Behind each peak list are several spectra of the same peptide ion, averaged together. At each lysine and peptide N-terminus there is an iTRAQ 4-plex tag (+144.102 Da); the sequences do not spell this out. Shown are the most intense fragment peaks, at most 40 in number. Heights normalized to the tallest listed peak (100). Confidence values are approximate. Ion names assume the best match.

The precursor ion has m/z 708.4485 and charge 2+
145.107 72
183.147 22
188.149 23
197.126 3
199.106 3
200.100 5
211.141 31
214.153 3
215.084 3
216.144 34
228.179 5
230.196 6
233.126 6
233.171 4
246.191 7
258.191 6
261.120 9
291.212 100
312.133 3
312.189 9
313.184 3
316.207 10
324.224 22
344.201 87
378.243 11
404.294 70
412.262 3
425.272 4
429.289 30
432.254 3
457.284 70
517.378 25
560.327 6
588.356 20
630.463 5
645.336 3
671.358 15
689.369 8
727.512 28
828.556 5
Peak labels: 291.212 (y1+) | 344.201 (b2+) | 145.107 (tag ion) | 404.294 (y2+) | 457.284 (b3+) | 216.144 (b1+) | 211.141 (PL internal) | 429.289 (a3+) | 727.512 (y5+) | 517.378 (y3+) | 188.149 (a1+) | 324.224 (PLL internal) | 183.147 (PL-CO internal) | 671.358 (b5-H2O+) | 316.207 (a2+) | 312.189 (TPL internal) | 689.369 (b5+) | 630.463 (y4+) | 828.556 (y6+) | 425.272 (TPLL internal) | 199.106 (TP internal)
Proposed peptide: AQLMTPLLLK
P(correct): 0.99
Intensity explained: 86%
From protein: Large ribosomal subunit protein bL9c (RPL9, P25864)
Protein positions: 85-94
Taxon: Arabidopsis thaliana
Stretches of unproven order: none

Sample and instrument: This sample is of Arabidopsis thaliana origin. The fragments were produced by HCD.